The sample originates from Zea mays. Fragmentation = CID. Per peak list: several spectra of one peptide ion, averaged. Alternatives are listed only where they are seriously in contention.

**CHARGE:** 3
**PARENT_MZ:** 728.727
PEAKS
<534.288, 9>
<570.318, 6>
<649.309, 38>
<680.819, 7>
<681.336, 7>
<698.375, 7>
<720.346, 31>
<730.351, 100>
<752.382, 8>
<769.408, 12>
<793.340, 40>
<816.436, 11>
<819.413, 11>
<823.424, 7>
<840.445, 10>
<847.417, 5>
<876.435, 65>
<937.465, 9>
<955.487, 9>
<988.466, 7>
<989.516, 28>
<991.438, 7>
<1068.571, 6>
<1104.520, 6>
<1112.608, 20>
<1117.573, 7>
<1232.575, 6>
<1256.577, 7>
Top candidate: LANLGTQAANLQIGVAPFEEK [99%]
Monoisotopic mass: 2183.1586 Da
Backbone bonds with an ion: 10 of 20
Order not fixed by the main ion series: L1-T6, N10-L11, P17-K21
Annotated peaks: 876.435 [y8] | 649.309 [y5] | 720.346 [y6] | 989.516 [y9] | 769.408 [b8] | 819.413 [y7] | 840.445 [b9] | 937.465 [b10-NH3] | 752.382 [b8-NH3] | 698.375 [b7] | 1117.573 [y10] | 823.424 [b9-NH3] | 570.318 [b6]